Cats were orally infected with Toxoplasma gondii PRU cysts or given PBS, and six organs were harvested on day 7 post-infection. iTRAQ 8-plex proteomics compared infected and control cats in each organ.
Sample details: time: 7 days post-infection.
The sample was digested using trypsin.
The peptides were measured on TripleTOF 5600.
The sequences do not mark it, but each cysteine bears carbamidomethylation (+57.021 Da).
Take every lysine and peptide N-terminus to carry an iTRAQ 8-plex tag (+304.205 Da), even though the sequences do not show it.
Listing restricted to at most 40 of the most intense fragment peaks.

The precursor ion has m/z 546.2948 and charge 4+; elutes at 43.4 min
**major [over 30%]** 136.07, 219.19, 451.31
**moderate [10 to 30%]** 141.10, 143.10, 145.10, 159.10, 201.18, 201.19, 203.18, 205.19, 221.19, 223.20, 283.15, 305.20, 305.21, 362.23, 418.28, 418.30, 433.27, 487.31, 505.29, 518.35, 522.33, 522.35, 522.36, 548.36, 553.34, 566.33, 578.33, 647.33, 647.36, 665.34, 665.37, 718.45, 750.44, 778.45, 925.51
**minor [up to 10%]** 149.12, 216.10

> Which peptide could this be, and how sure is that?
LCSLFYTNEEVAK (99%)

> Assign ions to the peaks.
imm Y	136.07
intact tag	305.21
b1	418.30
y1	451.31
y2	522.35
b2	578.33
b3	665.37
b4	778.45
b5	925.51

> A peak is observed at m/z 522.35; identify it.
That's y2 at m/z 522.35, in other words the last 2 residues (AK), charge 1+.

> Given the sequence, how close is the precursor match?
theoretical_mz=546.2973; error=-4.6 ppm.